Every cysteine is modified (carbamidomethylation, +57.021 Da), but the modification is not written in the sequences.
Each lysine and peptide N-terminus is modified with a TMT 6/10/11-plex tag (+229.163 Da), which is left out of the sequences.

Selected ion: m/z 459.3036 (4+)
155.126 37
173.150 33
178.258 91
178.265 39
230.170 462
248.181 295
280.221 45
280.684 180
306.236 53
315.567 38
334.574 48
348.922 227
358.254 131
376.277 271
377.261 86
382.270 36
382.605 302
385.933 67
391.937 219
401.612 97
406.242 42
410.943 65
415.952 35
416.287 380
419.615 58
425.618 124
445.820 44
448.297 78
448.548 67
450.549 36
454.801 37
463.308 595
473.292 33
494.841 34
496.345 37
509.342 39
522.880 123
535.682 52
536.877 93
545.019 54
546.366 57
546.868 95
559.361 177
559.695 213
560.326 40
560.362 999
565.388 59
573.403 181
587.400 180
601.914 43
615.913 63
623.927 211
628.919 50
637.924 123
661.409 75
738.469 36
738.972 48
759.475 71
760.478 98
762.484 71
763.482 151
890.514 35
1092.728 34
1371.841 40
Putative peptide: KKGATTPSK (0.99)
Formula: C71[13C]16H152N16[15N]4O21
Calculated mass: 1833.1859 Da
Mass error: -0.3 ppm
Intensity explained: 46%
Backbone bonds with an ion: 7 of 8
Taxon: Cricetulus griseus
Stretches of unproven order: K1-K2
Fragment ions:
155.126 37 none
173.150 33 none
178.258 91 none
178.265 39 none
230.170 462 whole tag
248.181 295 none
280.221 45 none
280.684 180 y3 2+
306.236 53 none
315.567 38 b2 3+
334.574 48 b3 3+
348.922 227 none
358.254 131 b4 3+
376.277 271 y1
377.261 86 none
382.270 36 none
382.605 302 none
385.933 67 none
391.937 219 b5 3+
401.612 97 none
406.242 42 none
410.943 65 none
415.952 35 none
416.287 380 none
419.615 58 none
425.618 124 b6 3+
445.820 44 none
448.297 78 none
448.548 67 none
450.549 36 none
454.801 37 prec-H2O 4+
463.308 595 y2
473.292 33 none
494.841 34 none
496.345 37 none
509.342 39 none
522.880 123 none
535.682 52 none
536.877 93 b4 2+
545.019 54 none
546.366 57 none
546.868 95 none
559.361 177 none
559.695 213 none
560.326 40 none
560.362 999 y3
565.388 59 none
573.403 181 none
587.400 180 b5 2+
601.914 43 none
615.913 63 none
623.927 211 none
628.919 50 b6-H2O 2+
637.924 123 b6 2+
661.409 75 y4
738.469 36 none
738.972 48 none
759.475 71 none
760.478 98 none
762.484 71 none
763.482 151 none
890.514 35 y7
1092.728 34 none
1371.841 40 none

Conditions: Organism(s): Cricetulus griseus. The proteins had been digested by trypsin. Instrument: Orbitrap Fusion Lumos, HCD.